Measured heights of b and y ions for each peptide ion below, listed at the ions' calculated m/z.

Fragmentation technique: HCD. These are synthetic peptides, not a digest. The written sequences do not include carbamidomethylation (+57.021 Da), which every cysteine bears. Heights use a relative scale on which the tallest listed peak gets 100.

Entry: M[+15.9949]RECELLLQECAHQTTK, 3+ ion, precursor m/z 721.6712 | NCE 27
147.113	11	y1
248.160	7	y2
349.208	7	y3
361.633	4	b5^2+
418.175	14	b6^2+
423.200	7	y7^2+
474.717	18	b7^2+
477.267	7	y4
487.722	4	y8^2+
531.260	11	b8^2+
551.751	11	y9^2+
608.293	18	y10^2+
614.326	14	y5
659.810	4	b10^2+
664.835	4	y11^2+
685.363	7	y6
721.377	100	y12^2+
835.344	36	b6
843.873	11	b13^2+
845.393	21	y7
907.903	7	b14^2+
948.428	50	b7
958.427	7	b15^2+
974.436	32	y8
1061.512	14	b8
1102.495	25	y9
1215.579	11	y10

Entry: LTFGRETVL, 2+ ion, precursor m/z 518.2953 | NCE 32
132.102	14	y1
215.139	20	b2
231.170	5	y2
403.214	2	b7^2+
617.362	1	y5
674.383	25	y6
704.373	4	b6
805.420	20	b7
821.452	100	y7
904.489	18	b8
922.499	40	y8

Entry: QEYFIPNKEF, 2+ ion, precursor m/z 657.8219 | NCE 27
166.086	9	y1
258.108	21	b2
295.129	1	y2
421.172	14	b3
423.224	12	y3
537.267	4	y4
568.240	10	b4
575.282	4	b9^2+
634.320	100	y5
681.324	4	b5
747.404	15	y6
894.472	6	y7
1057.535	9	y8
1149.557	2	b9

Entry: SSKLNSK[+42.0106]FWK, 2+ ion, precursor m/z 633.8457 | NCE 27
147.113	23	y1
175.071	6	b2
303.166	20	b3
333.192	26	y2
416.250	34	b4
480.261	17	y3
530.293	10	b5
546.814	100	y8^2+
560.793	5	b9^2+
590.330	27	y9^2+
617.325	5	b6
650.366	11	y4
737.398	25	y5
787.431	8	b7
851.441	83	y6
934.499	18	b8
964.525	94	y7
1092.620	13	y8
1120.579	12	b9

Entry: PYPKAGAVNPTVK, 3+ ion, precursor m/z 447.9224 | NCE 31
147.113	24	y1
222.644	6	y4^2+
243.639	1	b4^2+
246.181	13	y2
261.123	37	b2
279.158	3	b5^2+
279.666	2	y5^2+
307.668	2	b6^2+
343.187	4	b7^2+
347.229	5	y3
392.721	3	b8^2+
393.229	2	y8^2+
444.282	39	y4
449.743	7	b9^2+
486.271	2	b4
492.795	35	y10^2+
498.269	2	b10^2+
541.322	100	y11^2+
548.793	1	b11^2+
557.308	3	b5
558.325	24	y5
614.330	4	b6
622.854	27	y12^2+
657.393	12	y6
685.367	7	b7
728.430	5	y7
784.435	4	b8
785.452	24	y8
856.489	48	y9
898.478	6	b9
984.584	7	y10

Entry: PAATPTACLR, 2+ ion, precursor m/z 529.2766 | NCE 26
169.097	27	b2
175.119	1	y1
240.134	26	b3
341.182	35	b4
359.189	6	y6^2+
409.713	3	y7^2+
448.234	1	y3
519.271	2	y4
620.318	3	y5
717.371	100	y6
818.419	21	y7
889.456	40	y8
960.493	16	y9

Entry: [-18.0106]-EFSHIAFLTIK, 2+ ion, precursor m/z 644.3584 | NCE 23
147.113	47	y1
260.197	25	y2
361.245	28	y3
471.792	29	y8^2+
474.329	18	y4
483.199	71	b4
514.764	12	b9^2+
515.308	21	y9^2+
596.283	72	b5
621.397	30	y5
667.320	37	b6
692.434	100	y6
805.518	40	y7
814.388	29	b7
927.472	30	b8
1028.520	31	b9
1141.604	10	b10

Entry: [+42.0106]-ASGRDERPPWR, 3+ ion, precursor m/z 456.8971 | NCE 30
175.119	5	y1
278.156	4	y4^2+
356.206	7	y5^2+
407.694	13	b7^2+
414.210	1	b4
420.727	100	y6^2+
458.251	4	y3
478.241	1	y7^2+
529.237	54	b5
555.304	14	y4
597.786	3	b10^2+
658.279	1	b6

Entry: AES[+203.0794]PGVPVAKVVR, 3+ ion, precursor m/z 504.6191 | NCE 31
175.119	4	y1
201.087	16	b2
373.256	2	y3
384.758	19	y7^2+
434.292	4	y8^2+
462.803	3	y9^2+
501.351	3	y4
511.329	43	y10^2+
572.388	4	y5
671.456	2	y6
768.509	100	y7
867.577	3	y8
924.599	7	y9
1021.652	15	y10

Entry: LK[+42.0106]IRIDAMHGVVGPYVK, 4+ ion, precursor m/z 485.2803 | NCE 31
147.113	43	y1
185.132	3	b4^3+
246.181	18	y2
277.195	5	b4^2+
284.197	22	b2
374.215	38	b9^3+
391.250	5	b6^2+
393.222	50	b10^3+
426.245	5	b11^3+
426.769	5	b7^2+
478.272	28	y9^2+
506.297	15	y4
552.308	85	y15^3+
560.818	25	b9^2+
563.319	47	y5
589.329	100	b10^2+
609.010	82	y16^3+
638.863	21	b11^2+
662.387	62	y6
688.398	14	b12^2+
716.908	59	b13^2+
761.456	14	y7
781.493	5	b6
818.477	46	y8
852.530	14	b7
983.571	29	b8

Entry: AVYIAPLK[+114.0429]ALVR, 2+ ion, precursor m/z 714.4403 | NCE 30
171.113	7	b2
175.119	3	y1
274.187	1	y2
334.176	41	b3
447.260	15	b4
455.795	23	y7^2+
458.309	3	y4
491.314	16	y8^2+
518.297	6	b5
547.856	3	y9^2+
629.388	6	y10^2+
700.446	3	y5
813.531	2	y6
910.583	100	y7
981.620	57	y8
1094.704	13	y9
1257.768	9	y10

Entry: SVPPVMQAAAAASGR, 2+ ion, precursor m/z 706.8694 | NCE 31
565.293	5	y12^2+
603.321	2	y7
613.819	100	y13^2+
674.358	2	y8
802.417	2	y9
933.457	3	y10
1032.526	1	y11
1129.578	4	y12
1226.631	2	y13